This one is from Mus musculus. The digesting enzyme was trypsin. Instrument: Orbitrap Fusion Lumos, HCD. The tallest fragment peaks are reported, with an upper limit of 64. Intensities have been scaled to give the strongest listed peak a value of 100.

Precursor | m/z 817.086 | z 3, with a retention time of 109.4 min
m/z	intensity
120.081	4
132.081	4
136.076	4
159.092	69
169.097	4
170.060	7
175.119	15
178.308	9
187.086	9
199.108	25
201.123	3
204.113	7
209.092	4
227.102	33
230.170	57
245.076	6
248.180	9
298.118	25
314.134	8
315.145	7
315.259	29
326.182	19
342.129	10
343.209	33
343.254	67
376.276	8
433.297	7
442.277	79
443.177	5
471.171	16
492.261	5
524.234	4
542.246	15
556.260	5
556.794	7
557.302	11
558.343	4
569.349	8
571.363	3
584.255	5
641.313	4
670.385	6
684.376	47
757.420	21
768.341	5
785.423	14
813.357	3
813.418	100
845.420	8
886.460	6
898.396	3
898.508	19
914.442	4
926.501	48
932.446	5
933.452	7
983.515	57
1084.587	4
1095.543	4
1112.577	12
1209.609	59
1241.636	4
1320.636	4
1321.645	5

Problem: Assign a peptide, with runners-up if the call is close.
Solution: (+229.16)-IPEDEIWQPEPESLDVPAR [near certain]

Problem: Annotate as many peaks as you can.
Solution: 813.418 is b5 | 442.277 is y4 | 159.092 is imm. W | 343.254 is b1 | 1209.609 is y11 | 230.170 is tag ion | 983.515 is y9 | 926.501 is b6 | 684.376 is b4 | 343.209 is y3 | 227.102 is PE internal | 315.259 is a1 | 199.108 is PE-CO internal | 757.420 is y7 | 898.508 is a6 | 326.182 is y3-NH3 | 471.171 is PEDE internal | 175.119 is y1 | 542.246 is PESLD internal | 785.423 is a5 | 1112.577 is b7 | 557.302 is y5 | 342.129 is PED internal | 569.349 is b3 | 314.134 is PES internal | 315.145 is WQ internal | 886.460 is y8 | 670.385 is y6 | 245.076 is ED internal | 492.261 is y9++ | 584.255 is PEDEI internal | 932.446 is y16-NH3++ | 443.177 is EPES internal | 1321.645 is y12-NH3 isotope | 209.092 is PE-H2O internal | 641.313 is PESLDV internal | 169.097 is PA internal | 1320.636 is y12-NH3 | 1084.587 is a7 | 201.123 is SL internal

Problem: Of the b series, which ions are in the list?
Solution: b1, b3, b4, b5, b6 and b7.

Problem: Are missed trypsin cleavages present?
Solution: Missed cleavages: none.

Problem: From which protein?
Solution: Amine oxidase [flavin-containing] B (Maob, Q8BW75), residues 457 to 475.